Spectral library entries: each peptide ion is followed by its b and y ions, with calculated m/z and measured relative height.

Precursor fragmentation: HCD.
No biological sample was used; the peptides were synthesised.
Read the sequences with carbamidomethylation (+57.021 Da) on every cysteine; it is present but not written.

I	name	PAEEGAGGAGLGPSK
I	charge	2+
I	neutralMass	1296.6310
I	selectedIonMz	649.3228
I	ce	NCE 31
169.097(100) b2, 871.463(91) y11, 298.140(81) b3, 743.405(74) y9, 388.219(61) y4,
1129.548(56) y13, 427.182(51) b4, 1000.506(50) y12, 1200.585(32) y14, 558.325(29) y6,
814.442(28) y10, 331.198(26) y3, 686.383(21) y8, 555.241(17) b6, 501.303(10) y5,
484.204(10) b5, 629.362(10) y7, 147.113(8) y1, 910.427(6) b11, 565.278(5) y13++,
234.145(5) y2, 612.262(5) b7, 740.321(4) b9, 797.342(4) b10, 600.796(4) y14++,
967.448(4) b12, 669.284(2) b8, 1151.533(2) b14

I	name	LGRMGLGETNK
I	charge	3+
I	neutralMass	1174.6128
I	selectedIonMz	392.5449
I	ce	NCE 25
531.772(100) y10++, 548.267(46) y5, 515.276(28) b5, 362.203(16) y3, 628.360(11) b6,
147.113(7) y1, 491.246(5) y4, 261.156(5) y2, 685.381(5) b7, 503.261(4) y9++,
718.373(3) y7, 327.214(3) b3, 661.352(3) y6, 274.637(2) y5++, 171.113(1) b2,
814.424(1) b8, 331.179(1) y6++, 407.716(1) b8++, 258.142(1) b5++, 164.111(1) b3++,
343.194(1) b7++

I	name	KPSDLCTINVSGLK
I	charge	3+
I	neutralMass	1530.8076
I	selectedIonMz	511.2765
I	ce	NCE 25
617.362(100) y6, 802.376(32) b7, 404.250(20) y4, 541.298(19) b5, 730.446(17) y7,
503.319(15) y5, 831.493(15) y8, 701.329(12) b6, 610.321(9) y11++, 401.692(6) b7++,
428.214(6) b4, 365.727(5) y7++, 351.168(4) b6++, 317.218(4) y3, 915.460(4) b8,
147.113(3) y1, 309.184(3) y6++, 496.266(2) y9++, 1029.503(2) b9, 515.255(2) b9++,
564.790(2) b10++, 416.250(2) y8++, 271.153(1) b5++, 226.155(1) b2, 260.197(1) y2,
458.234(1) b8++, 693.358(1) b13++, 252.163(1) y5++, 991.524(1) y9, 313.187(1) b3,
608.306(1) b11++, 1272.625(1) b12, 552.808(1) y10++

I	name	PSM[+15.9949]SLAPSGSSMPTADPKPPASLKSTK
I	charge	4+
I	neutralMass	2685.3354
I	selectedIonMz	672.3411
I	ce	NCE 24
769.433(100) y15++, 513.291(33) y15+++, 577.351(30) y11++, 695.361(24) y21+++, 603.281(22) b6,
464.777(10) y9++, 1018.451(7) b11, 928.546(6) y9, 532.244(6) b5, 720.906(5) y14++,
878.469(4) y17++, 994.012(4) y20++, 670.383(4) y13++, 834.953(4) y16++, 1153.694(4) y11,
1149.491(4) b12, 950.496(3) y19++, 844.387(3) b9, 185.092(3) b2, 719.040(2) y22+++,
1042.538(2) y21++, 787.365(2) b8, 556.971(2) y16+++, 931.419(2) b10, 921.985(2) y18++,
335.193(2) y3, 147.113(1) y1, 634.000(1) y19+++, 585.982(1) y17+++, 634.864(1) y12++,
385.236(1) y11+++, 332.127(1) b3, 419.159(1) b4

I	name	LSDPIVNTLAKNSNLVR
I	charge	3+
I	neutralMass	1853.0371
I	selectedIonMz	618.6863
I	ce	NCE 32
769.954(100) y14++, 664.886(55) y12++, 827.468(32) y15++, 870.984(31) y16++, 901.521(26) y8,
615.352(23) y11++, 721.428(20) y13++, 702.389(20) y6, 1229.696(19) y11, 201.123(19) b2,
830.484(15) y7, 1014.605(12) y9, 1328.765(9) y12, 1115.653(9) y10, 316.150(8) b3,
175.119(8) y1, 558.330(7) y10++, 413.203(6) b4, 588.346(6) y5, 451.264(3) y8++,
507.806(3) y9++, 415.746(3) y7++, 501.314(2) y4, 274.187(2) y2, 387.271(2) y3,
526.287(1) b5, 1441.849(1) y13, 840.446(1) b8, 625.356(1) b6, 633.856(1) b12++

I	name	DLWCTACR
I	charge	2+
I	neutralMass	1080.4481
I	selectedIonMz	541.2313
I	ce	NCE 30
667.265(100) y5, 853.344(52) y6, 507.234(43) y4, 427.176(14) y6++, 406.187(13) y3,
229.118(9) b2, 415.198(6) b3, 175.119(6) y1, 335.150(6) y2, 334.136(2) y5++,
575.228(1) b4

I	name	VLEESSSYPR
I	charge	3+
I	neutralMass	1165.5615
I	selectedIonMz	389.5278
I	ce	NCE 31
272.172(100) y2, 175.119(56) y1, 435.235(22) y3, 213.160(14) b2, 522.267(12) y4,
696.331(11) y6, 825.374(11) y7, 136.589(6) y2++, 342.202(5) b3

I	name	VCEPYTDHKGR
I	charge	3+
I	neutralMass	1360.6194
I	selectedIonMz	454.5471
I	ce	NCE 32
487.246(100) y8++, 973.485(43) y8, 497.294(42) y4, 713.369(39) y6, 260.106(27) b2,
612.321(25) y5, 249.151(25) y4++, 876.432(22) y7, 438.720(20) y7++, 360.235(19) y3,
232.140(16) y2, 631.783(16) y10++, 175.119(14) y1, 357.188(10) y6++, 551.767(7) y9++

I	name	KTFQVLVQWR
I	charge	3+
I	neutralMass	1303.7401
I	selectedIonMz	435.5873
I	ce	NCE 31
588.325(100) y4, 489.257(64) y3, 604.345(47) b5, 701.409(34) y5, 505.277(22) b4,
175.119(19) y1, 361.198(18) y2, 717.429(11) b6, 253.142(6) b4++, 800.478(4) y6,
816.498(3) b7, 377.218(2) b3, 230.150(1) b2, 245.132(1) y3++, 294.666(1) y4++

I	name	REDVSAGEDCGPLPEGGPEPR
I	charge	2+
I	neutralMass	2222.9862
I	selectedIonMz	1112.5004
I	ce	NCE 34
272.172(100) y2, 959.406(67) b9, 1265.594(48) y12, 401.178(45) b3, 612.310(38) y6,
175.119(16) y1, 1952.829(15) b19, 1386.595(15) b13, 1612.691(14) b15, 838.405(14) y8,
1823.786(14) b18, 1823.823(14) y18, 844.380(10) b8, 1380.621(8) y13, 1048.542(8) y10,
1105.564(7) y11, 286.151(6) b2, 1176.459(6) b11, 500.246(5) b4, 1119.437(5) b10,
1726.734(5) b17, 658.315(4) b6, 1724.754(4) y17, 1938.850(3) y19

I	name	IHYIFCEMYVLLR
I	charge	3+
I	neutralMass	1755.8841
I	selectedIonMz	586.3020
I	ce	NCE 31
663.419(100) y5, 500.355(66) y4, 794.459(60) y6, 401.287(43) y3, 414.214(31) b3,
527.298(30) b4, 963.439(28) b7, 923.502(27) y7, 674.366(25) b5, 175.119(23) y1,
251.150(18) b2, 834.397(13) b6, 288.203(12) y2, 1094.480(10) b8

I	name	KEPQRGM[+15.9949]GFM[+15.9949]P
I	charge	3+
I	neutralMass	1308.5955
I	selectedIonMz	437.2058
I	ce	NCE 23
597.773(100) b10++, 524.256(94) b9++, 116.071(58) y1, 450.721(18) b8++, 263.106(2) y2,
422.211(2) b7++, 258.145(2) b2, 639.357(1) b5